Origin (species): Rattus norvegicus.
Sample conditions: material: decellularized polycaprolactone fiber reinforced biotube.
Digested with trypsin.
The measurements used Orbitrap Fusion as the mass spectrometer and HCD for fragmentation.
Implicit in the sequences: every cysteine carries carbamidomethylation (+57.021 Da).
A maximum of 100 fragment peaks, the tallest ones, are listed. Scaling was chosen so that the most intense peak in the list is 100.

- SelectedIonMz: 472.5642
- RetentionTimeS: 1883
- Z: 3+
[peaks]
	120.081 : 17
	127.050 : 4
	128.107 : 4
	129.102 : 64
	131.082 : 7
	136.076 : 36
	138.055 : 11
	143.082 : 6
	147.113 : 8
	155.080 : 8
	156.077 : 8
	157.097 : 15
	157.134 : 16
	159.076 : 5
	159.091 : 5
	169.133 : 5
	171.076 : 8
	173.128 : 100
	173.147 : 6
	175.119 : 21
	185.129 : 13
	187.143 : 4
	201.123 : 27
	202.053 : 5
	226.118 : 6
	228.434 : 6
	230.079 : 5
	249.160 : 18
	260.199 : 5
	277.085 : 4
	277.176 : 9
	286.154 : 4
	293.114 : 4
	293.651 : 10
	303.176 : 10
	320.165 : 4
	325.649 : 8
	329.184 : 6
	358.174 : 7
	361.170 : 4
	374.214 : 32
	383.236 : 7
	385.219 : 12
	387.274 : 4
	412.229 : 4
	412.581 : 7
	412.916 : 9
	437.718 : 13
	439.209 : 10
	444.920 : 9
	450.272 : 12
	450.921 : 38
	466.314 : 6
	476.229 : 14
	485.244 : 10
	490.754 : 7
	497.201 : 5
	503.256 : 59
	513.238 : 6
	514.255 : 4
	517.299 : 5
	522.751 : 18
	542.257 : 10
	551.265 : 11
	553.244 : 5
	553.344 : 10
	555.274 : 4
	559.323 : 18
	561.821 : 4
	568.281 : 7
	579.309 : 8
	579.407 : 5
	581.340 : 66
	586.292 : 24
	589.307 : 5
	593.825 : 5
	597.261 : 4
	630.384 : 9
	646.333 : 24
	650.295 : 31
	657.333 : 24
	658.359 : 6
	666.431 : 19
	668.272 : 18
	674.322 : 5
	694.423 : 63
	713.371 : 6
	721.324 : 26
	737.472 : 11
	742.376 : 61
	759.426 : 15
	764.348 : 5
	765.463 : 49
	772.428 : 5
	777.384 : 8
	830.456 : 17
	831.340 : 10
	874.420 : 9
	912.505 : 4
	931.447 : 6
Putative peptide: GVSAGP(ox)GPMGLM(ox)GPR
Estimated confidence: possible
Alternatives: GVSAGP(ox)GPMGLMGP(ox)R - unlikely
Ions assigned under the best match: 175.119 = y1; 476.229 = y4; 589.307 = y5; 646.333 = y6; 777.384 = y7; 874.420 = y8; 437.718 = y8²⁺; 931.447 = y9; 522.751 = y10²⁺; 551.265 = y11²⁺; 157.097 = b2; 485.244 = b6; 542.257 = b7; 412.229 = y4-CH4SO; 490.754 = y10-CH4SO²⁺; 226.118 = b3-H2O; 129.102 = a2